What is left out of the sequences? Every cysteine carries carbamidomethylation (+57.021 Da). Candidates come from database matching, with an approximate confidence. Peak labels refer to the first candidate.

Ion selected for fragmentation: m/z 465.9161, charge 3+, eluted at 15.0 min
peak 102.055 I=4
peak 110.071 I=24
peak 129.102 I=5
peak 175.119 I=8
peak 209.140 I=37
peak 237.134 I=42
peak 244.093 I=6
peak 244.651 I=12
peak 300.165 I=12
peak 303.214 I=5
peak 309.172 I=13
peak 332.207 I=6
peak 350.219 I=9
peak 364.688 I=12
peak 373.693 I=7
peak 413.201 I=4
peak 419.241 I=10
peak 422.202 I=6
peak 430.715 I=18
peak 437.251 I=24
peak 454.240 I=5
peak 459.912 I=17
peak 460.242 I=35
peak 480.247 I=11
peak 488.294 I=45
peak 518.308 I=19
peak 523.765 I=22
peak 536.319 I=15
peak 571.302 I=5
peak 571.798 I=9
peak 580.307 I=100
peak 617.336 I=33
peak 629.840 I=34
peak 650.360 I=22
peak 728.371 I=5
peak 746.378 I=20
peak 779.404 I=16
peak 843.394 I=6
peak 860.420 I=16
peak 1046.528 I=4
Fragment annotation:
m/z 580.307: y10++
m/z 488.294: y4
m/z 237.134: b2
m/z 209.140: a2
m/z 460.242: precursor-NH3+++
m/z 629.840: y11++
m/z 617.336: y5
m/z 110.071: Imm-H
m/z 437.251: b4
m/z 523.765: y9++
m/z 650.360: b6
m/z 746.378: y6
m/z 518.308: b5-H2O
m/z 430.715: y7++
m/z 459.912: precursor-H2O+++
m/z 860.420: y7
m/z 779.404: b7
m/z 536.319: b5
m/z 309.172: y5++
m/z 364.688: y6-H2O++
m/z 300.165: y5-H2O++
m/z 244.651: y4++
m/z 480.247: y8++
m/z 419.241: b4-H2O
m/z 350.219: b3
m/z 571.798: y10-NH3++
m/z 175.119: y1
m/z 373.693: y6++
m/z 332.207: b3-H2O
m/z 843.394: y7-NH3
m/z 244.093: NE internal
m/z 422.202: y7-NH3++
m/z 728.371: y6-H2O
m/z 571.302: y10-H2O++
m/z 303.214: y2
m/z 102.055: Imm-E
m/z 1046.528: y9
Putative peptide: HVLSVNEEGQKR (firm, 99%)
Calculated mass: 1394.7266 Da | Error: -0.1 ppm | Neutral mass: 1394.726 Da | Residues whose order the peaks leave open: G9-Q10

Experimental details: Recorded for this sample: run type: standard. Tandem mass spectra were obtained by HCD. Origin: chemical peptide synthesis.